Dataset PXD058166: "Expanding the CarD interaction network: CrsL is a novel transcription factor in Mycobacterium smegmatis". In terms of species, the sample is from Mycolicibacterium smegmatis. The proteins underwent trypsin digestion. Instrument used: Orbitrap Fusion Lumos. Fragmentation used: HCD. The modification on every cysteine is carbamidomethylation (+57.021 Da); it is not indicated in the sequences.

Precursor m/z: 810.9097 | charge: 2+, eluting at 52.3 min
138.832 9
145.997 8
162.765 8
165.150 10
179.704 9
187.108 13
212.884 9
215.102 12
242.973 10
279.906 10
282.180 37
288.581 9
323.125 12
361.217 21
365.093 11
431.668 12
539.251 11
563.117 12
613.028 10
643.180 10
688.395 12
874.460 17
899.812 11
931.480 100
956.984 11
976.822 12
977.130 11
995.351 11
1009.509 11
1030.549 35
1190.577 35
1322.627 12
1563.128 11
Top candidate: LSVMCVGGELVDVSR
Conf.: fairly confident, 90%
Other contenders: none found
Calculated monoisotopic mass: 1619.8011 Da | Mass error: +2.3 ppm | Intensity explained: 53% | Cleavages seen: 6 of 14 | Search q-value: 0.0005 | Stretches of unproven order: L1-M4, G8-E9, L10-D12, V13-R15
Marked peaks: 187.108 internal SV | 215.102 internal VD | 282.180 b3-H2O | 361.217 y3 | 688.395 y6 | 874.460 y8 | 931.480 y9 | 1030.549 y10 | 1190.577 y11